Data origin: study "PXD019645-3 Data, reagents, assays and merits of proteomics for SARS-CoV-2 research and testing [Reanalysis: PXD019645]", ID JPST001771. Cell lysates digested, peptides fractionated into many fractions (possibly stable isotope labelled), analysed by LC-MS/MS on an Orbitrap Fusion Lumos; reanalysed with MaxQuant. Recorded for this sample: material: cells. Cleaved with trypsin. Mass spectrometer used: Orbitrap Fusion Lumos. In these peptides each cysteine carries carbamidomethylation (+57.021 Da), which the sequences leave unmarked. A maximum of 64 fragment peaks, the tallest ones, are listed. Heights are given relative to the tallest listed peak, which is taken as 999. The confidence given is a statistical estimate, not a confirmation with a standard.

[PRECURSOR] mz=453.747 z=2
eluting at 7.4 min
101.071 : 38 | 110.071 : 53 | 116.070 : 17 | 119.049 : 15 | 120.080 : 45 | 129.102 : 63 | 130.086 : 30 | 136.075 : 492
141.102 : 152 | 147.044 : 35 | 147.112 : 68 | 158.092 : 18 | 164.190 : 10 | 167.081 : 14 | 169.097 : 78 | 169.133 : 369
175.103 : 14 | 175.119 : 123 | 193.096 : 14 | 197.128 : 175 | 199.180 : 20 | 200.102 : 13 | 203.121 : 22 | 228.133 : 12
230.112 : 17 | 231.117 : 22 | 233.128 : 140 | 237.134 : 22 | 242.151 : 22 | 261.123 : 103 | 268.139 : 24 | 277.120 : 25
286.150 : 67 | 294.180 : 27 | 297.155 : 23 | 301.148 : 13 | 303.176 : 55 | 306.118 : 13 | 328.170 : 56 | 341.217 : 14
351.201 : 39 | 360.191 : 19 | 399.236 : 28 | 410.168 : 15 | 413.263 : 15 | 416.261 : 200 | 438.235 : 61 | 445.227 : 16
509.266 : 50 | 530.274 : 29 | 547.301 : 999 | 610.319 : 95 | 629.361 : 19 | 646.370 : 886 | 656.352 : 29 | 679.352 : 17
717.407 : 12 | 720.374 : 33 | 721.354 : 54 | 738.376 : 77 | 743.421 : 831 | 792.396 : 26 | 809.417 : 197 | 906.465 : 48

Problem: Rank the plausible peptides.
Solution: YPVMIQR
ID confidence: 0.99
Other candidates: nothing close

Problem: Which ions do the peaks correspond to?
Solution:
* 101.071 = immonium Q
* 136.075 = immonium Y
* 158.092 = y1-NH3
* 169.133 = internal PV-CO
* 175.119 = y1
* 197.128 = internal PV
* 203.121 = internal VM-CO
* 231.117 = internal VM
* 233.128 = a2
* 242.151 = internal IQ
* 261.123 = b2
* 286.150 = y2-NH3
* 303.176 = y2
* 328.170 = internal PVM
* 360.191 = b3
* 399.236 = y3-NH3
* 416.261 = y3
* 530.274 = y4-NH3
* 547.301 = y4
* 646.370 = y5
* 743.421 = y6

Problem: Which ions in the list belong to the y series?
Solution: y1, y2, y3, y4, y5 and y6.